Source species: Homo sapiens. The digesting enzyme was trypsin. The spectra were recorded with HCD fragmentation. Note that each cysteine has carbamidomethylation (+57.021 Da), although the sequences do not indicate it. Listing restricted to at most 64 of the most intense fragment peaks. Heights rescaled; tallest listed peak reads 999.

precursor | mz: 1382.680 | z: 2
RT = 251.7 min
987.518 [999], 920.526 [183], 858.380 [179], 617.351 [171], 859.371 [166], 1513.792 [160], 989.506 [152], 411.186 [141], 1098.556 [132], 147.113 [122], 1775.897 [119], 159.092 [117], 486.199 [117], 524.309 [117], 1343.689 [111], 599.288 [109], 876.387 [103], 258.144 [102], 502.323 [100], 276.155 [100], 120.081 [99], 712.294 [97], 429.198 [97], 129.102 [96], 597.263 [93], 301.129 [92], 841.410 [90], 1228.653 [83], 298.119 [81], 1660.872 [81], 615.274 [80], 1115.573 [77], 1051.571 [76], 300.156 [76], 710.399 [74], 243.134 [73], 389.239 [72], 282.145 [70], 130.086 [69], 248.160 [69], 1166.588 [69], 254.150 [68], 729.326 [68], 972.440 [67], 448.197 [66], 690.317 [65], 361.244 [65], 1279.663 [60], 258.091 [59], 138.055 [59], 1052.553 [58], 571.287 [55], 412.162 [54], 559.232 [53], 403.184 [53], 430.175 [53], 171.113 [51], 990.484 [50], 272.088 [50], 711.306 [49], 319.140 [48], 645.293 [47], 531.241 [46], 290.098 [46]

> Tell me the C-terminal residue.
Lysine (K).

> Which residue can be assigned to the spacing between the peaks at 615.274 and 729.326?
The gap amounts to 114.052; the matching residue is asparagine (N) at residue mass 114.043.

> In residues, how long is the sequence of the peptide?
The peptide has 23 residues.

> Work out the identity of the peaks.
120.081 (immonium F) | 129.102 (y1-H2O) | 130.086 (y1-NH3) | 147.113 (y1) | 159.092 (immonium W) | 171.113 (int. GI) | 243.134 (int. IE) | 258.091 (int. PC) | 258.144 (y2-H2O) | 276.155 (y2) | 282.145 (b3-H2O) | 300.156 (b3) | 301.129 (int. WN) | 389.239 (y3) | 411.186 (b4-H2O) | 412.162 (int. EWN-H2O) | 429.198 (b4) | 430.175 (int. EWN) | 448.197 (int. WNF) | 486.199 (int. PCID) | 502.323 (y4) | 597.263 (b5-H2O) | 599.288 (int. PCIDL) | 615.274 (b5) | 617.351 (y5) | 711.306 (b6-H2O) | 712.294 (b6-NH3) | 729.326 (b6) | 858.380 (b7-H2O) | 876.387 (b7) | 972.440 (b8-NH3) | 987.518 (y8) | 1098.556 (y9-NH3) | 1115.573 (y9) | 1228.653 (y10) | 1343.689 (y11) | 1513.792 (y13) | 1660.872 (y14) | 1775.897 (y15)

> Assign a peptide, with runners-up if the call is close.
1. EGIEWNFIDFGLDLQPCIDLIEK (prob. 0.99)

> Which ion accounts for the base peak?
m/z 987.518 is due to y8, that is, the last 8 residues (PCIDLIEK), charge 1+.

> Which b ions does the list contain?
b3, b4, b5, b6 and b7.

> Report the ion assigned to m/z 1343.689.
At m/z 1343.689 the ion is y11, which denotes the last 11 residues (DLQPCIDLIEK), charge 1+.

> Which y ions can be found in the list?
y1, y2, y3, y4, y5, y8, y9, y10, y11, y13, y14 and y15.